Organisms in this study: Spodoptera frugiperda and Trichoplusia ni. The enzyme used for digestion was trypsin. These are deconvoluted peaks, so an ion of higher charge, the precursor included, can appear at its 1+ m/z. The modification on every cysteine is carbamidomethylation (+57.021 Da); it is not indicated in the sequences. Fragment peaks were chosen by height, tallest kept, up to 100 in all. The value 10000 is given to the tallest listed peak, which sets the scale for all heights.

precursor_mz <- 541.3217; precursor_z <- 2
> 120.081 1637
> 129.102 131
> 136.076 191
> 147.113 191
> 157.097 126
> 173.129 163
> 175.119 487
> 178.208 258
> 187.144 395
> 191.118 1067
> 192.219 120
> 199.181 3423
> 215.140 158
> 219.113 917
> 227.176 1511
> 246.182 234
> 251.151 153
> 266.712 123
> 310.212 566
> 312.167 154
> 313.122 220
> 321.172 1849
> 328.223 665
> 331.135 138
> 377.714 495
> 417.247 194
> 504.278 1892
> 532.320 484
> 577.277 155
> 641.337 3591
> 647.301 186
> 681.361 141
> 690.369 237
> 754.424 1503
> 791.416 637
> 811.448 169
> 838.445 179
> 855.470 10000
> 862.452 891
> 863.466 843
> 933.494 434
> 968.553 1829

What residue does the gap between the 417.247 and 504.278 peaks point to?
With a residue mass of 87.032, serine (S) matches the gap of 87.031.

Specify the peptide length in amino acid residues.
It has 9 residues.

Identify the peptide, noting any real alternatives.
{"IITLHSIER": "99%"}

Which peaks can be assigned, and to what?
175.119,y1
417.247,y3
504.278,y4
641.337,y5
321.172,y5^2
754.424,y6
377.714,y6^2
855.470,y7
968.553,y8
227.176,b2
328.223,b3
312.167,y5-18^2
838.445,y7-17
310.212,b3-18
199.181,a2
532.320,p-18^2
187.144,IT-28 internal
215.140,IT internal
251.151,LH internal

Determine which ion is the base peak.
What appears at m/z 855.470 is y7, namely the last 7 residues (TLHSIER), charge 1+.